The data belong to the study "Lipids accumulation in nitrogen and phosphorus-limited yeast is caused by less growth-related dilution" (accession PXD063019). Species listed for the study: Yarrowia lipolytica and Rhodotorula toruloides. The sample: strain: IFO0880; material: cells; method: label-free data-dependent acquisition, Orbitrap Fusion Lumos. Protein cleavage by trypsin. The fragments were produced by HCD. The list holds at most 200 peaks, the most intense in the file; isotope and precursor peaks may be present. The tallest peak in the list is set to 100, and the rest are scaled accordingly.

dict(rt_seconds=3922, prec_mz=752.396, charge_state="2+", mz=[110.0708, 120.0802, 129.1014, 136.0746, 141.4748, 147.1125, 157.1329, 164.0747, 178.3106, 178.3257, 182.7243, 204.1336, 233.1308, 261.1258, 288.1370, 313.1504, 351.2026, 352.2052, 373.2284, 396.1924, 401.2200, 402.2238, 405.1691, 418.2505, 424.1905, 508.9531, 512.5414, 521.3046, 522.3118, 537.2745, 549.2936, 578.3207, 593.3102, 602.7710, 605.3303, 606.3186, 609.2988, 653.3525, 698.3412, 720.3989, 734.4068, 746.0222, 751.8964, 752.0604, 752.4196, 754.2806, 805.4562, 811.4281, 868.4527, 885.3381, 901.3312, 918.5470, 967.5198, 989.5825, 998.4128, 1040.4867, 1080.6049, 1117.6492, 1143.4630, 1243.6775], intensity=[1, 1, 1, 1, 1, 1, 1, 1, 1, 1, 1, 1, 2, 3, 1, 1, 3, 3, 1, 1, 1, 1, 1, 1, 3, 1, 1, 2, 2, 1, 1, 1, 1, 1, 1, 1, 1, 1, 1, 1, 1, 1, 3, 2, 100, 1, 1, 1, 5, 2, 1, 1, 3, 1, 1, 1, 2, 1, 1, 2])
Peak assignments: 110.0708: imm. H | 129.1014: y1-H2O+ | 136.0746: imm. Y | 147.1125: y1+ | 233.1308: a2+ | 261.1258: b2+ | 396.1924: a3+ | 424.1905: b3+ | 537.2745: b4+ | 698.3412: y6+ | 720.3989: p-CH4SO++ | 811.4281: y7+ | 868.4527: y8+ | 967.5198: y9+ | 1080.6049: y10+ | 1243.6775: y11+
Peptide call: M(ox)LYLVGLGLHDEK - 99%
Modified residues: oxidation on M1; Elemental formula: C68H110N16O20S; Theoretical neutral mass: 1502.7803 Da; Share of listed intensity explained: 16%; Backbone bonds with an ion: 7 of 12; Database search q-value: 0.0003; Observed mass: 1502.777 Da; Residues the ladder does not order: M1-L2, G8-E12